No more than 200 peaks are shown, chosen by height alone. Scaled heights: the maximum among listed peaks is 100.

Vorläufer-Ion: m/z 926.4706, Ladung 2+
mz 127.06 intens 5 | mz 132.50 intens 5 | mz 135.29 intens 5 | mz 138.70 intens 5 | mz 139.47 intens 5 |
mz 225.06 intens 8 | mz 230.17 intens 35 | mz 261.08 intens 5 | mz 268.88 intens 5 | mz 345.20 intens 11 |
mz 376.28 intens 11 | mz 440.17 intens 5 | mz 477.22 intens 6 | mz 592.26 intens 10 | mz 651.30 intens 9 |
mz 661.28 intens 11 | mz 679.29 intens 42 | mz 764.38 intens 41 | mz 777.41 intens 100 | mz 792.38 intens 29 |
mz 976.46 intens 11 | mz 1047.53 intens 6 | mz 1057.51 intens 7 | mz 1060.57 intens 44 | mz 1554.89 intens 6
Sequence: [TMT6plex]-DC[Carbamidomethyl]SSIPSVPGSC[Carbamidomethyl]K[TMT6plex], high, 99%
Modified residues: a TMT 6/10/11-plex tag on the N-terminus, carbamidomethylation on C2, carbamidomethylation on C12 and a TMT 6/10/11-plex tag on K13
Chemical formula: C71[13C]8H132N18[15N]2O26S2
Calculated monoisotopic mass: 1850.9272 Da
Precursor mass error: -0.3 ppm
Explained intensity: 83%
Taxon: Homo sapiens
Explained peaks:
cleaved tag: 230.17
b1+: 345.20
y1+: 376.28
b3+: 592.26
a4+: 651.30
b4-H2O+: 661.28
b4+: 679.29
a5+: 764.38
y5+: 777.41
b5+: 792.38
b7+: 976.46
y8+: 1060.57

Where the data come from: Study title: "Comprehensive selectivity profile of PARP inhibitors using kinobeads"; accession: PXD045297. The sample under study is from Homo sapiens. Experimental condition: material: lysate mix of HEK293, K-562, HepG2 cells and placenta; method: kinobeads pull-down, TMT labelled. The enzyme used for digestion was trypsin.